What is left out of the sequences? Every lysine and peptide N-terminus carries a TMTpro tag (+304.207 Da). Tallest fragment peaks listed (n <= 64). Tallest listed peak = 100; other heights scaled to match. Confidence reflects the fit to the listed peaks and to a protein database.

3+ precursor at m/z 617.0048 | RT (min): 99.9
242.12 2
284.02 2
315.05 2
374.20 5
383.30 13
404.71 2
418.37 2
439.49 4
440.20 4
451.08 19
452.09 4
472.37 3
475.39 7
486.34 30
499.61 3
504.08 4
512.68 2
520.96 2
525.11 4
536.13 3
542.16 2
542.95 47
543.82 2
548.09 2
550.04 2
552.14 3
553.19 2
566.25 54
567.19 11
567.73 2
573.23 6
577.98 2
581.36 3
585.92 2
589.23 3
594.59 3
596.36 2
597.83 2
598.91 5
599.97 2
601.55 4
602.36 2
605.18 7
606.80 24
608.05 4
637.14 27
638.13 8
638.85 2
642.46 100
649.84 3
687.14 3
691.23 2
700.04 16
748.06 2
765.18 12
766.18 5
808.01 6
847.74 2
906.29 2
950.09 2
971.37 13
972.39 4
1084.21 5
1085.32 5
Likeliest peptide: LM[Oxidation]DQYLQADK, probability 0.99
Monoisotopic mass: 1847.9948 Da
Intensity explained: 74%
Backbone bonds with an ion: 5 of 9
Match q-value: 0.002
Cleavage: one end was not made by the enzyme
Residues the ladder does not order: L1-Y5
Annotation:
383.30 y4++
451.08 y1
452.09 y1 M+1
486.34 b5++
542.95 b6++
566.25 y2
567.19 y2 M+1
606.80 b7++
637.14 y3
638.13 y3 M+1
642.46 b8++ or y8++
700.04 b9++
765.18 y4
766.18 y4 M+1
971.37 b5
972.39 b5 M+1
1084.21 b6

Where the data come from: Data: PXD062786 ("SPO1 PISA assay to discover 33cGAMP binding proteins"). Species: Bacillus phage SPO1. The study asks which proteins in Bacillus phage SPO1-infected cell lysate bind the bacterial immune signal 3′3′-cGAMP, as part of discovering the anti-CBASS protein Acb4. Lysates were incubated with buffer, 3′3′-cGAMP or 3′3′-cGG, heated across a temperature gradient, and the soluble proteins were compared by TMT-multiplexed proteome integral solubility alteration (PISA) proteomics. Recorded for this sample: material: phage-infected cell lysate; extract: soluble protein after heat treatment (PISA); multiplexed conditions: buffer control, 3′3′-cGAMP 200 µM, 3′3′-cGG 200 µM; heat gradient 48–58 °C. Digestion enzyme: trypsin. The peptide ions were fragmented by CID; the mass spectrometer was Orbitrap Eclipse. The fragment scans are low resolution (about ±0.5 m/z).